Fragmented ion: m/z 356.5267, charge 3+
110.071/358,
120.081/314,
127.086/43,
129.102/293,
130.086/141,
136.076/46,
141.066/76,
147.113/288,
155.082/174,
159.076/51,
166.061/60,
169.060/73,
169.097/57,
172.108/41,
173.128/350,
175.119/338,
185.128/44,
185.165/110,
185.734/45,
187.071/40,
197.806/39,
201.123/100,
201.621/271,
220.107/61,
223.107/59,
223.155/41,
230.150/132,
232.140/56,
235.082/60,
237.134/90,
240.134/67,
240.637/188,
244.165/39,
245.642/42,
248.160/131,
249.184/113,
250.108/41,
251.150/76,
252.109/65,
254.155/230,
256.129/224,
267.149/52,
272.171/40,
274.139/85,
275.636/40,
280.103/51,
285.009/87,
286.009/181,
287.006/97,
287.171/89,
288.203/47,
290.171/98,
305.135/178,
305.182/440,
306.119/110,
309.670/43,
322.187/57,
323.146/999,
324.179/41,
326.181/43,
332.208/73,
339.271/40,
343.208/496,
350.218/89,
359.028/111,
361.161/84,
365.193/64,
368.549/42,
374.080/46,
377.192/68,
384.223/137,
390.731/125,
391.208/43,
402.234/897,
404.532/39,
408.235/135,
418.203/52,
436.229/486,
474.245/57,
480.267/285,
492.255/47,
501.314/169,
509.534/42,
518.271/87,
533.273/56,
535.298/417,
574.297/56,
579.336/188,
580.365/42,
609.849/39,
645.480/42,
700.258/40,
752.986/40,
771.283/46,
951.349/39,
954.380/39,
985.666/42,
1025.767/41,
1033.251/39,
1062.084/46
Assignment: ANHIVMPGTK, probability 0.99
Formula: C46H78N14O13S
Precursor mass error: -1.0 ppm
Matched intensity: 52%
Backbone bonds with an ion: 7 of 9
Annotation: 323.146 [b3], 402.234 [y4], 436.229 [b4], 305.182 [y3], 535.298 [b5], 110.071 [immonium H], 129.102 [y1-18], 147.113 [y1], 201.621 [y4^2], 256.129 [int(PGT)], 305.135 [b3-18], 155.082 [int(PG)], 130.086 [y1-17], 384.223 [y4-18], 408.235 [a4], 230.150 [y2-18], 248.160 [y2], 306.119 [b3-17], 287.171 [y3-18], 350.218 [int(HIV)], 518.271 [b5-17], 251.150 [int(HI)], 141.066 [int(GT-18)], 169.060 [b2-17], 252.109 [int(NH)], 365.193 [int(NHI)], 533.273 [y5], 159.076 [int(GT)], 127.086 [int(PG-28)], 223.155 [int(HI-28)]

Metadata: Species: Chlamydomonas reinhardtii. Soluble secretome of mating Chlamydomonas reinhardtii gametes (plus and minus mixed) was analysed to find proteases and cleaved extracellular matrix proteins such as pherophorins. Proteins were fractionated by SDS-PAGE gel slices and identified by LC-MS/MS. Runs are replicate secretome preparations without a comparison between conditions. Recorded for this sample: material: soluble secretome of mating gametes; extract: SDS-PAGE gel slice, tryptic digest. The protein sample was treated with trypsin for digestion. Note that the instrument was Orbitrap Fusion.